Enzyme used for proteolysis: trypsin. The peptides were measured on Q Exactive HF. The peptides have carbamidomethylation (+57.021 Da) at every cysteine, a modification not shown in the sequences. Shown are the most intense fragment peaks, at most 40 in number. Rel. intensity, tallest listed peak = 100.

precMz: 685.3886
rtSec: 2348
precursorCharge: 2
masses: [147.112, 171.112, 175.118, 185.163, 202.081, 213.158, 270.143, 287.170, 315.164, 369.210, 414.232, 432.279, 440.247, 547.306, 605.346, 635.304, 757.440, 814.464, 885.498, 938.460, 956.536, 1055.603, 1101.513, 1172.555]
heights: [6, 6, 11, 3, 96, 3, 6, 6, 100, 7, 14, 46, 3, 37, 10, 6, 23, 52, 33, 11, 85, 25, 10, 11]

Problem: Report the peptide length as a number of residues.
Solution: Its length is 14 residues.

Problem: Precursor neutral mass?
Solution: The expression (m/z − 1.00728) × 2 evaluates to 1368.763 Da.

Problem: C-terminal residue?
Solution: Lysine, written K.

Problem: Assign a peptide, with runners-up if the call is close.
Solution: SNLVAAGPIDTIAK
Posterior probability: 99%
Alternative assignments: nothing close

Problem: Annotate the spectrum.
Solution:
mz,ion
315.16,b3
202.08,b2
956.54,y10
814.46,y8
432.28,y4
547.31,y5
885.50,y9
1055.60,y11
757.44,y7
414.23,b4
171.11,VA internal
287.17,a3
147.11,y1
213.16,LV internal
185.16,LV-CO internal